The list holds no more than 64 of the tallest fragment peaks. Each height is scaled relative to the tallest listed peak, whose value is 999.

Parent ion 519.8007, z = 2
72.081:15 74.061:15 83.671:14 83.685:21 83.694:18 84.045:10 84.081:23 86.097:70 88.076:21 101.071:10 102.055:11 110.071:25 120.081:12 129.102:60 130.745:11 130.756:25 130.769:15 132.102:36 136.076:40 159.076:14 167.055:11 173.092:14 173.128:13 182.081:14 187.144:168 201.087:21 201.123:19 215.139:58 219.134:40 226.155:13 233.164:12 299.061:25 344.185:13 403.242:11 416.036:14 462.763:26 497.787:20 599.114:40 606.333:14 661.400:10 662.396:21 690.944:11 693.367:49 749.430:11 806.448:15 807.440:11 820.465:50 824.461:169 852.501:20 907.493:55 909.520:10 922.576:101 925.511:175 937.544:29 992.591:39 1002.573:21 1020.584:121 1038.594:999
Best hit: TLYRKSASL 0.99
Formula: C46H79N13O14; Intensity explained: 63%; Bond coverage: 7 of 8; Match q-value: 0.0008; Organism: Homo sapiens; Order not fixed by the main ion series: R4-K5
Assigned peaks:
74.06: a1+
84.08: K-NH3 immonium
86.10: L/I immonium
132.10: y1+
136.08: Y immonium
187.14: a2+
201.12: y2-H2O+
215.14: b2+
219.13: y2+
661.40: y6+
662.40: b5+
749.43: b6+
806.45: y7-H2O+
807.44: y7-NH3+
820.47: b7+
824.46: y7+
907.49: b8+
937.54: y8+
1038.59: parent+

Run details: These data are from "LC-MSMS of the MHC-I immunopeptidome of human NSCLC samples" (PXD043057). Sample origin: Homo sapiens. Sample details: material: lung tumor tissue; clinical group: non-small cell lung carcinoma; extract: MHC class I immunoprecipitation (W6/32), eluted peptides. The experiment did not involve protease digestion of the sample. Data acquired on orbitrap.